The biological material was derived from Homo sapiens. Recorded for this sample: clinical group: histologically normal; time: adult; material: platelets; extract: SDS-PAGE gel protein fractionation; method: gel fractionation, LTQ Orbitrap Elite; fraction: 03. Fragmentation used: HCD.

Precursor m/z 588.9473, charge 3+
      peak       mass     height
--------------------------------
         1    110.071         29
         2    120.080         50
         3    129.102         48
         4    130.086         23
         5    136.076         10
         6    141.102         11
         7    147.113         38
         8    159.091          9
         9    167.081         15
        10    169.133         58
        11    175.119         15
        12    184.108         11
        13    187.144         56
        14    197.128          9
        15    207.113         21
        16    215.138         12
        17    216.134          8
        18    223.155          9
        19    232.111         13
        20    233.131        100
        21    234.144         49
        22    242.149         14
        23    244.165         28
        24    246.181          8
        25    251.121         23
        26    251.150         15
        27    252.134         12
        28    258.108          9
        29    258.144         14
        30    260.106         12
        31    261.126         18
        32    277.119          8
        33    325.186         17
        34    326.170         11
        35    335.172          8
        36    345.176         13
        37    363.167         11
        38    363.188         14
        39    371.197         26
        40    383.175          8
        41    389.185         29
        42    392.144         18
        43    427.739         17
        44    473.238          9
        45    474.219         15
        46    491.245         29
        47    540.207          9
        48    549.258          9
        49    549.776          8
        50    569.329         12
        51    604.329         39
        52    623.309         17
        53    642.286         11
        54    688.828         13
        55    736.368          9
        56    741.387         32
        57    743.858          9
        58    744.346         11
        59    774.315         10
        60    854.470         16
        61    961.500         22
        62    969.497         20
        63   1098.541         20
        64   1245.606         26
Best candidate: M[Oxidation]LQMFEDLHIQESK
Confidence in the match: 0.99
Modifications: oxidation on M1; Chemical formula: C76H121N19O25S2; Calculated monoisotopic mass: 1763.8222 Da; Species: Homo sapiens
Marked peaks: 110.071: imm H, 120.080: imm F, 129.102: y1-18, 130.086: y1-17, 147.113: y1, 197.128: b2-64, 216.134: y2-18, 223.155: int. LH-28, 232.111: int. QM-28, 233.131: a2, 234.144: y2, 242.149: int. LQ, 251.150: int. LH, 258.108: int. QE, 260.106: int. QM, 261.126: b2, 277.119: int. FE, 325.186: b3-64, 345.176: y3-18, 363.188: y3, 371.197: y6^2, 389.185: b3, 392.144: int. FED, 427.739: y7^2, 473.238: y4-18, 474.219: y4-17, 491.245: y4, 549.776: y9^2, 604.329: y5, 623.309: y10^2, 688.828: y11^2, 741.387: y6, 743.858: y12-18^2, 744.346: y12-17^2, 854.470: y7, 969.497: y8, 1098.541: y9, 1245.606: y10